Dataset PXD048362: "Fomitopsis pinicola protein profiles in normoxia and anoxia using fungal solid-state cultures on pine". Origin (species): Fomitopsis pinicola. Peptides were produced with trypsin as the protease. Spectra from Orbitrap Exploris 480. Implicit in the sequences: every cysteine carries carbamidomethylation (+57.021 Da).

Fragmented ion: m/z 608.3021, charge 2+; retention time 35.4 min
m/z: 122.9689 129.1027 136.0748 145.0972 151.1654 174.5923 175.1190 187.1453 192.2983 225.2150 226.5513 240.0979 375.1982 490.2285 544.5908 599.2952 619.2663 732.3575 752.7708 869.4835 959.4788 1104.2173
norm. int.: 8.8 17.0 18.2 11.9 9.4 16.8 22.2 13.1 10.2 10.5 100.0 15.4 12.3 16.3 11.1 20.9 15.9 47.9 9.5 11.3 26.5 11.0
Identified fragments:
y1 +R: 175.1190
y3 +AE: 375.1982
y4 +D: 490.2285
y5 +E: 619.2663
y6 +L: 732.3575
y8 +NI: 959.4788
b2-NH3: 240.0979
precursor-H2O++: 599.2952
Best candidate: QQNILEDAER (0.99)
Modifications: none
Chemical formula: C49H82N16O20
Calculated mass: 1214.5891 Da
Cleavages seen: 6 of 9
Protein match: Nucleoporin (FOMPIDRAFT_98858, S8EKM3)
Protein positions: 981-990
Residues the ladder does not order: N3-I4, A8-E9